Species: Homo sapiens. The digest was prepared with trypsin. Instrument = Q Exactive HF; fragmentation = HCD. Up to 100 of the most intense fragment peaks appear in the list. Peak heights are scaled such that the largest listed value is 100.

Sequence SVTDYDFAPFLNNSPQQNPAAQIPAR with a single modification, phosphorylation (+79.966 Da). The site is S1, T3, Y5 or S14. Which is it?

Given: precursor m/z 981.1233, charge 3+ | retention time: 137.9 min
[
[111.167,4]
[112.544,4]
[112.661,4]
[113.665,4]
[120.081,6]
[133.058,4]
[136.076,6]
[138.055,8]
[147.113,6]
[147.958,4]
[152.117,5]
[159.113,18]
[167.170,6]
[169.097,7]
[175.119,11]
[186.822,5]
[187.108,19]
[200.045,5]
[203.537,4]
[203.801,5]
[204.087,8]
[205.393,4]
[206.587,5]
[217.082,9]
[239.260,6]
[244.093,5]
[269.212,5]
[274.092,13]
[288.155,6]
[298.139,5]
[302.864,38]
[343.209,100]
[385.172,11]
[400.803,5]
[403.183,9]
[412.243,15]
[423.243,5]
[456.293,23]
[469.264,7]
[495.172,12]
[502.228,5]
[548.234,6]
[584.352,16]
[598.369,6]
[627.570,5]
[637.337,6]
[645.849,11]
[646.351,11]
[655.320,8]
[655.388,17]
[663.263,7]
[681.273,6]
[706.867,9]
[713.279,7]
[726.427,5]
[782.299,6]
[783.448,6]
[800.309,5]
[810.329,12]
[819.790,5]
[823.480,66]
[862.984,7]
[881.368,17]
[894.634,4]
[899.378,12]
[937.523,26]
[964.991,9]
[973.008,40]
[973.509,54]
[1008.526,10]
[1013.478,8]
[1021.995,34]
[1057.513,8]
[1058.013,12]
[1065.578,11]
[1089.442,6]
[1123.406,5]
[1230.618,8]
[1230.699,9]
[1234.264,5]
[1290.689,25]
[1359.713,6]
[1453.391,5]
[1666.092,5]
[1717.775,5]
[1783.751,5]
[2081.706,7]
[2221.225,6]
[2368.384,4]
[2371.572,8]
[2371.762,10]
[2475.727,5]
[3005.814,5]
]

Site assignment: S14 (SVTDYDFAPFLNNS(ph)PQQNPAAQIPAR). On the basis of b8 at 899.378, y18++ at 1021.995 and y19++ at 1057.513, the site that fits is S14, not Y5. Checked against b4 at 403.183, b8 at 899.378 and y18++ at 1021.995: S14 fits, no fit for T3. Compatible with b2 at 187.108, b8 at 899.378 and y18++ at 1021.995: S14. Not compatible: S1.

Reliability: 0.99
Ion assignments: 120.081 (immonium F), 136.076 (immonium Y), 159.113 (a2), 169.097 (b2-H2O), 175.119 (y1), 187.108 (b2), 217.082 (int. TD), 288.155 (b3), 343.209 (y3), 385.172 (b4-H2O), 403.183 (b4), 412.243 (y8++), 456.293 (y4), 469.264 (y9++), 495.172 (int. TDYD), 548.234 (b5-H2O), 584.352 (y5), 637.337 (y12-NH3++), 645.849 (y12++), 646.351 (y12++ isotope), 655.388 (y6), 663.263 (b6-H2O), 681.273 (b6), 726.427 (y7), 810.329 (b7-H2O), 823.480 (y8), 881.368 (b8-H2O), 899.378 (b8), 937.523 (y9), 973.008 (y18-H3PO4++), 973.509 (y18-H3PO4++ isotope), 1008.526 (y19-H3PO4++), 1013.478 (y18-NH3++), 1021.995 (y18++), 1057.513 (y19++), 1058.013 (y19++ isotope), 1065.578 (y10), 1290.689 (y12), 1359.713 (y13-H3PO4)